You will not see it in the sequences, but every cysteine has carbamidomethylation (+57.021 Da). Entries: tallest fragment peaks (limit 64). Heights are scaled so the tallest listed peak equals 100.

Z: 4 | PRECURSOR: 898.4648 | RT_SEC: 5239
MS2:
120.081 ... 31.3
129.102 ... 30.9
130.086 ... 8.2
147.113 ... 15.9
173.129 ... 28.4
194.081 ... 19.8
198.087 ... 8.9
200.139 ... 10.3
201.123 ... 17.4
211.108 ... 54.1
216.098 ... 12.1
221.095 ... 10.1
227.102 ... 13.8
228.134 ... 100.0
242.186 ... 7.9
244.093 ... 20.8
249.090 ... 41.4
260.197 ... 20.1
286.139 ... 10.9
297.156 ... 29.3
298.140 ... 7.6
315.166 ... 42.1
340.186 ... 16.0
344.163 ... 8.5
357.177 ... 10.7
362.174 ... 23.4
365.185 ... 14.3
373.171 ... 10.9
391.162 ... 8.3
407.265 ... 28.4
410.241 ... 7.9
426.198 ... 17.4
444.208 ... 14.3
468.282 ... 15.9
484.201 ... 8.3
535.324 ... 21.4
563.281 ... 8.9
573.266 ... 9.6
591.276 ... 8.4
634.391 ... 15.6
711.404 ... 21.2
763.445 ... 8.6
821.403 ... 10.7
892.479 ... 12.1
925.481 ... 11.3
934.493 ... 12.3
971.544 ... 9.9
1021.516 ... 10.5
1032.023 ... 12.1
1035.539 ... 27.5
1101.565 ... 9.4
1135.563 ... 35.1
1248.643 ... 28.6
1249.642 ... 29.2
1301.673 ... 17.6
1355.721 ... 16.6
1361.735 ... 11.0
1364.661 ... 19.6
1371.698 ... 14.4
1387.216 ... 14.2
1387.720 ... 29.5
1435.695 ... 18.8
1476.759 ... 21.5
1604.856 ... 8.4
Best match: VQSLGDAFPELKKDPDM(+15.99)VKDIINEEEVQFLK, 0.99
Molecular formula: C160H256N38O53S
Mass error: +2.1 ppm
Intensity explained: 70%
Bonds covered: 16 of 30
Source protein: Alanine--tRNA ligase, cytoplasmic (AARS1, P49588)
Location: 354-384
Residues the ladder does not order: V1-Q2, L4-F8, P9-D14, P15-V18
Fragment ions: F immonium (120.08) | y1-H2O (129.10) | y1-NH3 (130.09) | y1 (147.11) | int. SL-CO (173.13) | int. QS-H2O (198.09) | a2 (200.14) | int. SL (201.12) | b2-NH3 (211.11) | int. QS (216.10) | int. PE (227.10) | b2 (228.13) | y2-H2O (242.19) | int. NE (244.09) | y2 (260.20) | int. LGD (286.14) | b3-H2O (297.16) | b3-NH3 (298.14) | b3 (315.17) | int. PEL (340.19) | int. INE (357.18) | int. SLGD (373.17) | int. GDAF (391.16) | y3 (407.27) | b4-H2O (410.24) | int. PELK (468.28) | y4 (535.32) | y5 (634.39) | int. PELKKD (711.40) | y7 (892.48) | y8 (1021.52) | y17++ (1032.02) | y9 (1135.56) | y10 (1248.64) | y10 13C (1249.64) | y11 (1361.74) | y23++ (1387.22) | y23++ 13C (1387.72) | y12 (1476.76) | y13 (1604.86)

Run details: The sample derives from Homo sapiens. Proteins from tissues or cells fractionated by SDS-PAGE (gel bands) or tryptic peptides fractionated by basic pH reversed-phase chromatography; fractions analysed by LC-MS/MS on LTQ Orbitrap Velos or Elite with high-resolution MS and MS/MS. Experimental condition: clinical group: histologically normal; time: fetal; material: liver; extract: basic reversed-phase peptide fractionation; method: basic reversed-phase fractionation, LTQ Orbitrap Elite; fraction: 22. Precursor fragmentation: HCD.